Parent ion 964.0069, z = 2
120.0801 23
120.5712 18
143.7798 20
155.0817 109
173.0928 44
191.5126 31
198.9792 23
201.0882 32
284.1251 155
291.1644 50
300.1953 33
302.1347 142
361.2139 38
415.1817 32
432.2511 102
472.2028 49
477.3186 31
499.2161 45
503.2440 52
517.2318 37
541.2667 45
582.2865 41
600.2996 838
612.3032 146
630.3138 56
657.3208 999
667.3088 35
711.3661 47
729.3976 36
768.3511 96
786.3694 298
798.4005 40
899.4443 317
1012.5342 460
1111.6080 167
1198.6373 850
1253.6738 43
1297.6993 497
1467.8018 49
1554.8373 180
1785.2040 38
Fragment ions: 155.0817 = b2-H2O | 173.0928 = b2 | 201.0882 = EA internal | 284.1251 = b3-H2O | 291.1644 = y3 | 302.1347 = b3 | 499.2161 = b6-H2O | 503.2440 = y5 | 517.2318 = b6 | 582.2865 = y6-H2O | 600.2996 = y6 | 612.3032 = b7-H2O | 630.3138 = b7 | 657.3208 = y7 | 711.3661 = b8-H2O | 768.3511 = y8-H2O | 786.3694 = y8 | 798.4005 = b9-H2O | 899.4443 = y9 | 1012.5342 = y10 | 1111.6080 = y11 | 1198.6373 = y12 | 1297.6993 = y13 | 1467.8018 = y15 | 1554.8373 = y16
Possible sequences:
1. ATEASGLVSVLLEGPPN(deam)SGK: fairly high
PTMs: deamidation on N17
Error: +2.4 ppm
Intensity explained: 91%
Cleavages seen: 15 of 19
Neutral mass: 1925.999 Da
Residues the ladder does not order: A1-T2, P16-N17, S18-K20

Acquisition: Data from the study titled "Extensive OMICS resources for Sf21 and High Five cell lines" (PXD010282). The study covers Spodoptera frugiperda and Trichoplusia ni. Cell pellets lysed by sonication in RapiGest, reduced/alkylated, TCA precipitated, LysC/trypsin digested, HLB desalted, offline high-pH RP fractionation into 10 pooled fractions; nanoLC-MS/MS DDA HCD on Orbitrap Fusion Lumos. Sample conditions: strain: High Five; material: cells; extract: tryptic peptides, high pH reversed-phase prefractionated; method: MaxQuant Andromeda peak list, HCD FTMS. Protein digestion was performed with trypsin. The peak lists were processed by MaxQuant, which moves fragments of known charge to their 1+ m/z.